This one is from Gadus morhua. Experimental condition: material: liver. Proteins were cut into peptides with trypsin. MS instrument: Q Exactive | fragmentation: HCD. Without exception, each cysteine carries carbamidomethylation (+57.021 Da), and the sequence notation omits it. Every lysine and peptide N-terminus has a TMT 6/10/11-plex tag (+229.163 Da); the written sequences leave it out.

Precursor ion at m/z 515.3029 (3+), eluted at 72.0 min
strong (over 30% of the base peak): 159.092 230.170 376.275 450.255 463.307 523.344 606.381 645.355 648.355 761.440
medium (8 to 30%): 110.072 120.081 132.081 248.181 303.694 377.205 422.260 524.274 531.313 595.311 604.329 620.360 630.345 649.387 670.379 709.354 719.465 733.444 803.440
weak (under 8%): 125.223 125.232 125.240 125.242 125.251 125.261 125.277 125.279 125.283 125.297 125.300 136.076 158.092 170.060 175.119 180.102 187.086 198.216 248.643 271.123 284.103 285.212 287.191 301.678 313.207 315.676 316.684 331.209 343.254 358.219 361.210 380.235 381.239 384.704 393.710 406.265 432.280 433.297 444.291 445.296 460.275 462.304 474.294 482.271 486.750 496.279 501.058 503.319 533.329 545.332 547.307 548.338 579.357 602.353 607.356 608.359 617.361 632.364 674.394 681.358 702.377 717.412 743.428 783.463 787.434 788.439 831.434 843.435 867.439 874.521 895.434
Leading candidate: GYPTLIM(ox)FK
Conf.: high, 99%
Could also be: none found
Calculated mass: 1542.8886 Da; Precursor mass error: -1.1 ppm; Intensity explained: 41%
Peak annotations:
immonium F	120.081
immonium Y	136.076
whole tag	230.170
b1	287.191
y1	376.275
a2	422.260
b2	450.255
y2	523.344
b3	547.307
y3-CH4SO	606.381
a4	620.360
b4-H2O	630.345
b4	648.355
y3	670.379
y4-CH4SO	719.465
a5	733.444
b5-H2O	743.428
b5	761.440
y4	783.463
b6	874.521
Likely interfering peptide: MIAGANFYIVGR [z=3] - y1 175.119, y3 331.209, y4 444.291, b2 474.294, b3 545.332, b4 602.353, y5 607.356, b6 787.434